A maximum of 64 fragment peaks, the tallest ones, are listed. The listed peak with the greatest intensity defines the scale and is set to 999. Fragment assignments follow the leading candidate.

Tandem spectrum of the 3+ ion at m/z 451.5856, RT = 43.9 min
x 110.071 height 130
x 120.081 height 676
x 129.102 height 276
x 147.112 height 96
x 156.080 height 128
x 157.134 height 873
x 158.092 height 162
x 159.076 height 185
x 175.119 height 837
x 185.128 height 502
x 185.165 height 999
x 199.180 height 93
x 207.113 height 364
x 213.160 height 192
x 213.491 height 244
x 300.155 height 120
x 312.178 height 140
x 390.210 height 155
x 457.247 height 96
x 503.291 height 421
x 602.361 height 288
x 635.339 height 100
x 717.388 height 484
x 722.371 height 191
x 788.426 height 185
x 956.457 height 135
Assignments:
- y(1), 175.119
- y(2), 312.178
- y(5), 635.339
- y(6), 722.371
- b(2), 213.160
- y(1)-NH3, 158.092
- a(2), 185.165
- int(AS), 159.076
- imm H, 110.071
- imm F, 120.081
Sequence: VIIASFSSHVHR (near certain)
Modifications: none
Chemical formula: C61H97N19O16
Theoretical neutral mass: 1351.7361 Da
Intensity explained: 45%
Bonds covered: 5 of 11
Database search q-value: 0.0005
Measured neutral mass: 1351.735 Da
Order not shown by the fragments: V1-I2, I3-F6, S8-V10
Further peaks fit a co-eluting peptide: IADVLSQR/2 at m/z 451.26, with b(2) 185.128, b(3) 300.155, y(3) 390.210, y(4) 503.291, y(5) 602.361, y(6) 717.388, y(7) 788.426

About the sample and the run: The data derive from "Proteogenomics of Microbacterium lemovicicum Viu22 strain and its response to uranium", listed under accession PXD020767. The analysed material came from Microbacterium sp. LEw-1055. Experimental condition: strain: Viu22. Proteins were cut into peptides with trypsin. Acquired on Q Exactive HF.